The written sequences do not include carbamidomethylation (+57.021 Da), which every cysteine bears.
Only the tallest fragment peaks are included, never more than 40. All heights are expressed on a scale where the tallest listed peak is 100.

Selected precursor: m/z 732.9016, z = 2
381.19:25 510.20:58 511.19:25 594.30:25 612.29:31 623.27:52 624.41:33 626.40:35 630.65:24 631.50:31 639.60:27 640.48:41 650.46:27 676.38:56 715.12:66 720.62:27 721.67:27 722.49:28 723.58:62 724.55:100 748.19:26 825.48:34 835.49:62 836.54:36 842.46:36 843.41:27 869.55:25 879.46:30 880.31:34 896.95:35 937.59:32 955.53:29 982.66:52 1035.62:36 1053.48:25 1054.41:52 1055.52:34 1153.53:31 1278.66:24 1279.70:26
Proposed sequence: SVNESLLVIEAYK, probability 99%
Modified residues: none
Formula: C66H109N15O22
Mass error: +1.0 ppm
Intensity explained: 36%
Protein: DUF3700 domain-containing protein (KP509_09G094600, A0A8T2UAJ4)
Species: Ceratopteris richardii
Observed mass: 1463.789 Da
Residues whose order the peaks leave open: S1-V2, N3-E4, S5-L6, A11-K13
Fragment assignments: parent-H2O++ at 723.58 | y7+ at 835.49 | y4+ at 510.20 | y5+ at 623.27 | b8+ at 842.46 | y9+ at 1035.62 | y7+ isotope at 836.54 | b8-NH3+ at 825.48 | b6-H2O+ at 612.29 | b9+ at 955.53 | y6+ at 722.49 | y3+ at 381.19 | y4+ isotope at 511.19 | y11+ at 1278.66

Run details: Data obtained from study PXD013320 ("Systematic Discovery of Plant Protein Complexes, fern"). Derived from Ceratopteris richardii. Recorded for this sample: run type: fraction series; material: frond extract; extract: native extract, size exclusion chromatography. Digestion of the proteins employed trypsin. Data acquired on Orbitrap Fusion. Low-resolution MS/MS; allow 0.5 m/z on fragment masses.